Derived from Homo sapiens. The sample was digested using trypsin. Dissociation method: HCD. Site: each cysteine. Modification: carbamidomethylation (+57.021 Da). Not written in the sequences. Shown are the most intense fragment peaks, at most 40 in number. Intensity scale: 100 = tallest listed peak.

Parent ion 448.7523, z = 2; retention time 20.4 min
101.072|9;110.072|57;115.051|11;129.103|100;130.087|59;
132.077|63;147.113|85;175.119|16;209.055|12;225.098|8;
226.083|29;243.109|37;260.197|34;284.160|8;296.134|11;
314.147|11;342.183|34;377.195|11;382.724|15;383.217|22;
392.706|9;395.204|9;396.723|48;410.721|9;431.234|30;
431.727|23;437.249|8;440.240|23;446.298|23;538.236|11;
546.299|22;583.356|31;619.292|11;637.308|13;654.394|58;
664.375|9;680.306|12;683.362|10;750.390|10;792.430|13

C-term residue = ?
K, that is, lysine.

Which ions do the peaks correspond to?
- imm Q, 101.072
- imm H, 110.072
- y1-H2O, 129.103
- y1-NH3, 130.087
- y1, 147.113
- b2-H2O, 225.098
- b2-NH3, 226.083
- b2, 243.109
- y2, 260.197
- b3-H2O, 296.134
- b3, 314.147
- y7-H2O^2, 382.724
- y7-NH3^2, 383.217
- internal AHSV, 395.204
- internal HSVL, 437.249
- p-NH3^2, 440.240
- y4, 446.298
- b5, 538.236
- y5, 583.356
- b6-H2O, 619.292
- b6, 637.308
- y6, 654.394
- b7, 750.390

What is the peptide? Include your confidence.
* NQAHSVLK, confident, 99%